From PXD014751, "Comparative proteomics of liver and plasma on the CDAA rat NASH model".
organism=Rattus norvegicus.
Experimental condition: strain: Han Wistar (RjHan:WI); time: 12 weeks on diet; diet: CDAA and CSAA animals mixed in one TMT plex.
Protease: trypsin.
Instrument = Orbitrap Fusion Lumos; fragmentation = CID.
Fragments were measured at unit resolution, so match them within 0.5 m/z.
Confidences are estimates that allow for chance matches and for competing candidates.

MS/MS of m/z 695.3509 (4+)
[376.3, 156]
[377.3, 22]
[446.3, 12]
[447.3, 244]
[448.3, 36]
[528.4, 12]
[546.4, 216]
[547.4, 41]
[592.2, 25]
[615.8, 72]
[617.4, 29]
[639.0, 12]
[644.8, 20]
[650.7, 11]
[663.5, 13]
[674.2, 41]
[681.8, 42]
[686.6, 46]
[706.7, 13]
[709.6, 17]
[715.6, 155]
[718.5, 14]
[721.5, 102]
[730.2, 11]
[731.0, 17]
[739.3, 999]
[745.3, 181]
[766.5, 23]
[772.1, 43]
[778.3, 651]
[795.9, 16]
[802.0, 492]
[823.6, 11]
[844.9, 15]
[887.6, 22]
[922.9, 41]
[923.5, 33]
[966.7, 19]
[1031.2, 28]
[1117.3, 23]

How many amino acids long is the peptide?
The peptide is 23 residues long.

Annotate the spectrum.
447.3 is y2, 546.4 is y3, 376.3 is y1, 922.9 is b16++, 547.4 is y3 iso1, 448.3 is y2 iso1, 617.4 is y4, 1031.2 is b18++, 1117.3 is b20++, 377.3 is y1 iso1, 887.6 is b15++

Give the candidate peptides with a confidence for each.
1. [TMT6plex]-SSEVQFGHAGAC[Carbamidomethyl]ANQASETAVAK[TMT6plex]: 0.99

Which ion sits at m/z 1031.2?
At m/z 1031.2: b18++, corresponding to the first 18 residues (SSEVQFGHAGACANQASE), charge 2+.